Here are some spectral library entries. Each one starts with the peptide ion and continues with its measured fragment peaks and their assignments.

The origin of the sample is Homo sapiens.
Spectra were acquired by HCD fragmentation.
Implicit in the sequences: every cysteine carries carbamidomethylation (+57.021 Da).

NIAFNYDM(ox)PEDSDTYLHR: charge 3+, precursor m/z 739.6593
(100.847,4)
(110.072,5) immonium H
(111.609,5)
(114.722,4)
(120.081,18) immonium F
(120.191,4)
(129.103,26)
(136.076,12) immonium Y
(141.102,6)
(154.687,4)
(155.118,8)
(161.238,4)
(165.584,4)
(166.795,8)
(168.630,4)
(173.128,5)
(175.120,13) y1
(176.467,5)
(180.044,7)
(183.114,8)
(191.119,9) int AF-CO
(200.140,100) a2
(219.113,5) int AF
(228.135,39) b2
(236.439,5)
(241.117,5)
(244.167,11)
(250.667,4)
(257.250,4)
(262.119,5) int FN
(262.366,5)
(271.612,4)
(276.087,5)
(287.756,5)
(299.173,20) b3
(311.827,5)
(312.180,11) y2
(333.155,9) int AFN
(350.547,5)
(354.729,4)
(378.628,5)
(384.215,11)
(409.935,5)
(420.747,6)
(425.261,6) y3
(555.273,5)
(588.328,6) y4
(588.543,4)
(615.893,6)
(634.891,5)
(678.671,5)
(689.376,11) y5
(706.908,4)
(712.933,5)
(804.403,8) y6
(891.442,9) y7
(898.946,8)
(1006.466,9) y8
(1016.443,9)
(1171.432,4)
(1232.562,31) y10
(1290.217,5)
(1349.222,6)
(1700.862,5)
ID confidence: 0.99

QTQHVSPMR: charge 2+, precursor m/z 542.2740
(110.072,24) immonium H
(129.103,3)
(140.071,7)
(141.103,3)
(155.082,10)
(158.093,3) y1-NH3
(168.077,4)
(169.098,3)
(175.120,32) y1
(184.109,13)
(185.093,4) int SP
(194.093,14)
(195.077,2)
(209.141,7) int HV-CO
(212.104,30) b2-H2O
(220.121,3)
(221.105,4)
(226.119,8)
(229.102,3) int PM
(230.114,2) b2
(237.136,8) int HV
(248.116,3)
(249.099,9)
(256.005,3)
(274.015,7)
(284.010,25)
(315.042,31)
(315.203,3)
(322.154,12)
(340.163,9) b3-H2O
(363.690,17) y6++
(386.186,10) y3-NH3
(403.214,33) y3
(418.715,3) y7-H2O++
(419.211,3) y7-NH3++
(449.228,3)
(450.210,19)
(472.233,6) y4-H2O
(473.219,7) y4-NH3
(477.223,8) b4-H2O
(478.206,34) b4-NH3
(490.246,100) y4
(496.998,4)
(524.263,10)
(524.761,12)
(525.255,8)
(533.270,46) precursor-H2O++
(533.763,35) precursor-NH3++
(548.296,3)
(549.282,10)
(571.303,2) y5-H2O
(576.291,7) b5-H2O
(577.278,14) b5-NH3
(589.315,62) y5
(639.226,3)
(645.315,3)
(646.298,4)
(664.310,8) b6-NH3
(726.375,61) y6
(836.416,3) y7-H2O
(837.411,9) y7-NH3
(854.432,31) y7
(917.311,7)
(988.362,4)
ID confidence: 0.99